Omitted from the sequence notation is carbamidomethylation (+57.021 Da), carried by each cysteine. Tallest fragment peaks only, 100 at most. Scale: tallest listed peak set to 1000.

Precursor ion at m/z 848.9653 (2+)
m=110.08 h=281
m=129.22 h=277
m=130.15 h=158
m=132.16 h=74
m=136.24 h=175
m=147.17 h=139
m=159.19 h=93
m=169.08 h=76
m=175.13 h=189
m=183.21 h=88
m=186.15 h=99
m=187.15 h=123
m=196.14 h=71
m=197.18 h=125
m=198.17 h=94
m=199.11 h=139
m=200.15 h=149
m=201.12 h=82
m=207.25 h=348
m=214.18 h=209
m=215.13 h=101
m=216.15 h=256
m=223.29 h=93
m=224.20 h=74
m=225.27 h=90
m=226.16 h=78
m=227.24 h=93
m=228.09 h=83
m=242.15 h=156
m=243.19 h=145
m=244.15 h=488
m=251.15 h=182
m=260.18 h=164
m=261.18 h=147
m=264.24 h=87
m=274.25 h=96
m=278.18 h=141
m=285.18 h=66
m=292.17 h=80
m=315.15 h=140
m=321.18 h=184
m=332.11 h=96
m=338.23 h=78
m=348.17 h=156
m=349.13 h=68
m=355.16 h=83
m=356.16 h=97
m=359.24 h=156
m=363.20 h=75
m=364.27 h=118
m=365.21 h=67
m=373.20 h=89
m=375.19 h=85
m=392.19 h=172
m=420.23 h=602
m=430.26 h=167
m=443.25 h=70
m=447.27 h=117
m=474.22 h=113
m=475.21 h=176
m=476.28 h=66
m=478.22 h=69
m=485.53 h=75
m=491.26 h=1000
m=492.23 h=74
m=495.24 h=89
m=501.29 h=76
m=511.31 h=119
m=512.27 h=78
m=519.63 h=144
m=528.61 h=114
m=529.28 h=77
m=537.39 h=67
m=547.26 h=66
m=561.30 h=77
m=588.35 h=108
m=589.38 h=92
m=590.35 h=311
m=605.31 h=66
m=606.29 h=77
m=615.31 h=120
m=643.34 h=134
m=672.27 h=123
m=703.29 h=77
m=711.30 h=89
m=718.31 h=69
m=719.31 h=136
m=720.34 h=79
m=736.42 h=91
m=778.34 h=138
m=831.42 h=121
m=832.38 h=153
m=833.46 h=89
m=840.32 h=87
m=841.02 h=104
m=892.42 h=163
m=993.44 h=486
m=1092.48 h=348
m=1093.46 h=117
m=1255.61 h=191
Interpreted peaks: y_2-NH3 = 244.15, y_9 = 1092.48, Imm-H = 110.08, a_2 = 214.18, b_4-NH3 = 475.21, Imm-Y = 136.24, y_3 = 348.17, b_2 = 242.15, b_7-NH3 = 832.38, y_1 = 147.17, b_6-NH3 = 719.31, b_7-H2O or y_7-NH3 = 831.42, y_4 = 511.31, y_9 iso1 = 1093.46, b_4-H2O = 474.22, b_5-NH3 = 588.35, b_6 = 736.42, y_6 = 711.30, b_7-NH3 iso1 = 833.46, b_3 = 355.16, b_6-NH3 iso1 = 720.34, b_3-NH3 = 338.23, y_5-H2O = 606.29, b_6-H2O = 718.31, b_4-NH3 iso1 = 476.28, b_5 = 605.31
Suggested sequence: QLLHLMIHSLYSNK (very strong)
Error: +1.8 ppm; Order not shown by the fragments: Q1-L2, H4-L5, I7-H8, S9-L10, S12-N13

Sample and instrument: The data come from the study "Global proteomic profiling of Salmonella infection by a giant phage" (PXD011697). The sample is from Salmonella phage SPN3US. Recorded for this sample: material: cells; medium: M9CA medium with glucose. The sample was digested using trypsin. Spectra from Orbitrap Fusion Lumos. Fragment masses are of low resolution, good to about 0.5 m/z.